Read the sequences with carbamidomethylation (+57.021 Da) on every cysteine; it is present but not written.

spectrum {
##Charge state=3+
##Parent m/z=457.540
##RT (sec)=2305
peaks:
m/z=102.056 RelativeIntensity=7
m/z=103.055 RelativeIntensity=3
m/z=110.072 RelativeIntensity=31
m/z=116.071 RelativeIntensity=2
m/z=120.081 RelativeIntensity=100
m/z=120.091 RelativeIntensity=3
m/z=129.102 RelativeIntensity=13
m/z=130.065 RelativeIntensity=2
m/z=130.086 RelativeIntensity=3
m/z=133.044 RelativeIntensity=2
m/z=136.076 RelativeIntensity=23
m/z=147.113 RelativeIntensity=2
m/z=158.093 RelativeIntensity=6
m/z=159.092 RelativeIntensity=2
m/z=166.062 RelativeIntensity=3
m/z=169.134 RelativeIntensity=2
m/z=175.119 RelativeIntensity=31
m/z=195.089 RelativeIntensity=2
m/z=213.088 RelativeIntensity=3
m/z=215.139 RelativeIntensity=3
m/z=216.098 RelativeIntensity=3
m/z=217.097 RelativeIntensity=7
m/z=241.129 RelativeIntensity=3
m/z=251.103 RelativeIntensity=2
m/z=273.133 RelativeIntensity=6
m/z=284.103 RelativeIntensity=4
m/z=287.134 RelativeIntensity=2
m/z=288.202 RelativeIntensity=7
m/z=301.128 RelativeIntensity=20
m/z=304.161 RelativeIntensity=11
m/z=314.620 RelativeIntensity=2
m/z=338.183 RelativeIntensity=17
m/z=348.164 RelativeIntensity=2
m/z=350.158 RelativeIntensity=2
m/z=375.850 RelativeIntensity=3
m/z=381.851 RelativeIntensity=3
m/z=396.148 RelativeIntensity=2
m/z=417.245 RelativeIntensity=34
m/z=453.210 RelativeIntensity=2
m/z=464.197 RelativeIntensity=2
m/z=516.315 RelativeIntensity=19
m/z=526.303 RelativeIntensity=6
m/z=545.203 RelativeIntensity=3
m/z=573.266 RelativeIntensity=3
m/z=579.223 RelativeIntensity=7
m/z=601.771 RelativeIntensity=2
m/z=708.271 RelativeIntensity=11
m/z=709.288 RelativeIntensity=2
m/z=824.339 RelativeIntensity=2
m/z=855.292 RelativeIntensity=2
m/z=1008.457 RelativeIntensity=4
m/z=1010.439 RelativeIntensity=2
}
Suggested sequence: YHYDEM[Oxidation]VLER
Est. probability: 99%
Other possibilities: none
Modified residues: oxidation on M6
Intensity explained: 49%
Backbone bonds with an ion: 8 of 9
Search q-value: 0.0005
Precursor neutral mass: 1369.598 Da
Fragment annotation: {"175.119": "y1", "304.161": "y2", "417.245": "y3", "516.315": "y4", "301.128": "b2", "464.197": "b3", "579.223": "b4", "708.271": "b5", "855.292": "b6", "158.093": "y1-NH3", "287.134": "y2-NH3", "273.133": "a2", "545.203": "int. HYDE", "102.056": "immonium E", "110.072": "immonium H", "136.076": "immonium Y"}

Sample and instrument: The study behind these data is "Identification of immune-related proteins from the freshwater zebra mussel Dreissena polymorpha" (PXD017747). The sample is from Dreissena polymorpha. Protease for the digest: trypsin. Mass spectrometer: Q Exactive HF.